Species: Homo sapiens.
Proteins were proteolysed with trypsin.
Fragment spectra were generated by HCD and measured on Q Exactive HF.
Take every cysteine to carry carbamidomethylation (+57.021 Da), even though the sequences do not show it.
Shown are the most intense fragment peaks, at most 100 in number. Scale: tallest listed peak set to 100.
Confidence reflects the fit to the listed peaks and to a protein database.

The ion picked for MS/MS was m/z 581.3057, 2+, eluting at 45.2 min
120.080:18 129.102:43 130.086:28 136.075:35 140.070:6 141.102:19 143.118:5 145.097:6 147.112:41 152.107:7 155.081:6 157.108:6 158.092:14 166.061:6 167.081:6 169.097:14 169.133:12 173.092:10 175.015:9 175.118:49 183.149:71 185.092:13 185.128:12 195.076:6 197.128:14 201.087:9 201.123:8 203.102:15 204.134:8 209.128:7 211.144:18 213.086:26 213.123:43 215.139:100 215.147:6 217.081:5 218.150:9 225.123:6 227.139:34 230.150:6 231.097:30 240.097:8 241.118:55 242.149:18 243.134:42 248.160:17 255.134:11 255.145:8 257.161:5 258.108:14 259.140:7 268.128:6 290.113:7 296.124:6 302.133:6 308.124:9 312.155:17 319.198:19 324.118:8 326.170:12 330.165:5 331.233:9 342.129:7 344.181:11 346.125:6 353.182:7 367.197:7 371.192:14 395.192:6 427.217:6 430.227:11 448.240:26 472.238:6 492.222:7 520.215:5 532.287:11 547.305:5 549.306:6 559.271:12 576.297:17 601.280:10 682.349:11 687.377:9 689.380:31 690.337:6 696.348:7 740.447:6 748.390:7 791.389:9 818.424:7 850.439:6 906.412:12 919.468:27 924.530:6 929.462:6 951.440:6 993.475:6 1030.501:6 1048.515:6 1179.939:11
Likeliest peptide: LETELQEATK
Conf.: 99%
Also possible: n/a
Elemental formula: C49H84N12O20
Precursor mass error: +3.8 ppm
Share of listed intensity explained: 35%
Bonds covered: 9 of 9
Species: Homo sapiens
Neutral mass: 1160.597 Da
What each peak is: 147.112 -> y1 | 248.160 -> y2 | 319.198 -> y3 | 448.240 -> y4 | 576.297 -> y5 | 689.380 -> y6 | 818.424 -> y7 | 919.468 -> y8 | 1048.515 -> y9 | 243.134 -> b2 | 344.181 -> b3 | 129.102 -> y1-H2O | 130.086 -> y1-NH3 | 230.150 -> y2-H2O | 430.227 -> y4-H2O | 559.271 -> y5-NH3 | 1030.501 -> y9-H2O | 225.123 -> b2-H2O | 326.170 -> b3-H2O | 696.348 -> b6-H2O | 215.139 -> a2 | 302.133 -> int EAT | 353.182 -> int ELQ-H2O | 371.192 -> int ELQ | 472.238 -> int TELQ